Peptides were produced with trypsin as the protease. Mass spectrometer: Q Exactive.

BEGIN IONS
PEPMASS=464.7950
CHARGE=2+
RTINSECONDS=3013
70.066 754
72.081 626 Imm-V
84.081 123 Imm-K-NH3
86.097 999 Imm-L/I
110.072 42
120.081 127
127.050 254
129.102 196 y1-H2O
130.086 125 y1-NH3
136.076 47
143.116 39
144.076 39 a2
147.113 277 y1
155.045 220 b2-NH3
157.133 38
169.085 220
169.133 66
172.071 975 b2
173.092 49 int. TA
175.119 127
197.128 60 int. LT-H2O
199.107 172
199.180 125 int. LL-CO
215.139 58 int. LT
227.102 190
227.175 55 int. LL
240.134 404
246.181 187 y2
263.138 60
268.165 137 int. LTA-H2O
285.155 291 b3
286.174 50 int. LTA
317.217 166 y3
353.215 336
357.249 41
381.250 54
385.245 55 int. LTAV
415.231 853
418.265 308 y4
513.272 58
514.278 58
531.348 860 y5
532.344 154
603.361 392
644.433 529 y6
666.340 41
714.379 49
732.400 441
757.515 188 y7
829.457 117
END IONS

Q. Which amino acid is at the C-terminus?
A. K, that is, lysine.

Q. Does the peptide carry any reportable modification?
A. No, none.

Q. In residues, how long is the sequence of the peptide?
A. Residues: 9.

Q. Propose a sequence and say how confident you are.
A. GNLLLTAVK
Estimated probability: 0.99
Not ruled out: none in contention

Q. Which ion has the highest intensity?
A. The ion Imm-L/I gives the peak at m/z 86.097; it corresponds to the immonium ion of leucine or isoleucine.

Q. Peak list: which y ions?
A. y1, y2, y3, y4, y5, y6 and y7.

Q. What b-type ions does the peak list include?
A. b2 and b3.